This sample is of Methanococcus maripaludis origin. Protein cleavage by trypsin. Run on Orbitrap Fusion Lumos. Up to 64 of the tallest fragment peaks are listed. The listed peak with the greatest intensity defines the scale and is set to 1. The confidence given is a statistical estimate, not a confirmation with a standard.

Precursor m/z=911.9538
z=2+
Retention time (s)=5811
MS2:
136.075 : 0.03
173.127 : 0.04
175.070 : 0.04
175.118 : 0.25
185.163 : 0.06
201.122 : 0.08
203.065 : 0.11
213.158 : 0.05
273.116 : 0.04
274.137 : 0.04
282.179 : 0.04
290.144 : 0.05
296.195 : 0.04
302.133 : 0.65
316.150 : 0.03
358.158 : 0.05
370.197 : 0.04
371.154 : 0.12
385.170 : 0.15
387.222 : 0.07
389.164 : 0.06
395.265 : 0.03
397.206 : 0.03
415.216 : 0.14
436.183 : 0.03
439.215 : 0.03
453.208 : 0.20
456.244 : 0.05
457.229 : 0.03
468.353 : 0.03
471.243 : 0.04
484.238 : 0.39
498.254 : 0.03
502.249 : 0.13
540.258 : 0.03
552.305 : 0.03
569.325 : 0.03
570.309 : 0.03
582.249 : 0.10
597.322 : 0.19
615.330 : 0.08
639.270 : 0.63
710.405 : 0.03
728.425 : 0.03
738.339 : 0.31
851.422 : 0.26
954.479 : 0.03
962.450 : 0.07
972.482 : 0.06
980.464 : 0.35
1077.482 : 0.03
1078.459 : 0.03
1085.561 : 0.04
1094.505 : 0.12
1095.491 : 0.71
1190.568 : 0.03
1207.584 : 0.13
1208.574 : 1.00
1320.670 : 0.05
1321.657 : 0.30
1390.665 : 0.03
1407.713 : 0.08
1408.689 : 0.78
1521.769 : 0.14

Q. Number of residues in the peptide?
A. It contains 16 residues.

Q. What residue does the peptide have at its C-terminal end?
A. R (arginine).

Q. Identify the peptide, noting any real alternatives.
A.
1. SDVISILN(deam)ELVGEYDR	99%

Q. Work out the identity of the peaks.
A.
ion	m/z
Y immonium	136.075
IS-CO internal	173.127
a2	175.070
y1	175.118
VI-CO internal	185.163
IS internal	201.122
b2	203.065
VI internal	213.158
y2-NH3	273.116
a3	274.137
y2	290.144
b3	302.133
LN(deam)E internal	358.158
a4	387.222
b4-H2O	397.206
b4	415.216
y3-NH3	436.183
y3	453.208
N(deam)ELV internal	457.229
ILN(deam)E internal	471.243
b5-H2O	484.238
b5	502.249
y4	582.249
b6-H2O	597.322
b6	615.330
y5	639.270
b7-H2O	710.405
y6	738.339
y7	851.422
b9-H2O	954.479
y8-H2O	962.450
b9	972.482
y8	980.464
y9-H2O	1077.482
y9-NH3	1078.459
b10	1085.561
y9	1095.491
y10-H2O	1190.568
y10	1208.574
y11	1321.657
y12	1408.689
y13	1521.769